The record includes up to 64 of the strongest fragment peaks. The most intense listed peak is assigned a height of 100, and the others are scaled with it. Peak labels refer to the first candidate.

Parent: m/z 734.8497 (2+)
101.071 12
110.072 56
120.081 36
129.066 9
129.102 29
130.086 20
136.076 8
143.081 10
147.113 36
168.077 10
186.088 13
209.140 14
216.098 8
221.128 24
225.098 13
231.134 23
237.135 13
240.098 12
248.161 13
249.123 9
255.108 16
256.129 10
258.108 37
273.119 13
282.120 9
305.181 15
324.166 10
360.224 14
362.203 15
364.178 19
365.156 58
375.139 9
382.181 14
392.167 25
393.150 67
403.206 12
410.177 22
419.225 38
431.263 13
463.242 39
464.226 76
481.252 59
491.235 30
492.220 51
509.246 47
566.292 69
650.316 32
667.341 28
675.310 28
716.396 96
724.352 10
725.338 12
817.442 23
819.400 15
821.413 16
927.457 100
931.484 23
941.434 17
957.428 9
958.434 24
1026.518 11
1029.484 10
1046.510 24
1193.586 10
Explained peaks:
- y1, 147.113
- y4, 360.224
- y5, 431.263
- y8, 716.396
- y9, 817.442
- y10, 931.484
- y11, 1046.510
- y12, 1193.586
- y1-H2O, 129.102
- y1-NH3, 130.086
- y11-NH3, 1029.484
- b3-H2O, 258.108
- int AGG, 186.088
- imm F, 120.081
Sequence: SSTFDNTPSTAGGVK (99%)
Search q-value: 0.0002
From protein: APC-like, isoform A (Apc, Q9VAS9)
Order not shown by the fragments: S1-T3, P8-T10, G12-V14

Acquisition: Taxon: Drosophila melanogaster. Proteins were digested with trypsin. MS instrument: Q Exactive | fragmentation: HCD.